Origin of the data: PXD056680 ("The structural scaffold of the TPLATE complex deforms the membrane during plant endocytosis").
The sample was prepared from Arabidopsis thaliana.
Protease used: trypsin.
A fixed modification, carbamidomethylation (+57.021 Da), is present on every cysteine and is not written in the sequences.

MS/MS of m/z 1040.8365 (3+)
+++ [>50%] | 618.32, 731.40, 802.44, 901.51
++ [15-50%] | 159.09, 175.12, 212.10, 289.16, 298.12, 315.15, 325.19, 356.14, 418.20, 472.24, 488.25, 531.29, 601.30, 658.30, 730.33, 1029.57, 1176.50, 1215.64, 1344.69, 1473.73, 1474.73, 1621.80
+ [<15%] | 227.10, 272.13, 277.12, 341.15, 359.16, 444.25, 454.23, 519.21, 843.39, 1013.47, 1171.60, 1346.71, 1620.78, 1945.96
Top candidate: AAESLADPEEYPNLFEEWQVALSLENR (confidence 0.99)
Calculated mass: 3119.4724 Da; Precursor error: +4.9 ppm; Share of listed intensity explained: 88%; Cleavages seen: 17 of 26
Fragment assignments:
Imm-W: 159.09
y1: 175.12
int. PN: 212.10
int. PE: 227.10
int. FE: 277.12
y2: 289.16
int. WQ: 315.15
int. PNL: 325.19
b4-18: 341.15
int. PEE: 356.14
b4: 359.16
y3: 418.20
b5-18: 454.23
b5: 472.24
int. YPNL: 488.25
int. PEEY: 519.21
y4: 531.29
y5-17: 601.30
y5: 618.32
b7: 658.30
y6: 731.40
y7: 802.44
y8: 901.51
y9: 1029.57
b11: 1176.50
y10: 1215.64
y11: 1344.69
y12: 1473.73
y12 isotope: 1474.73
y13: 1620.78
y13 isotope: 1621.80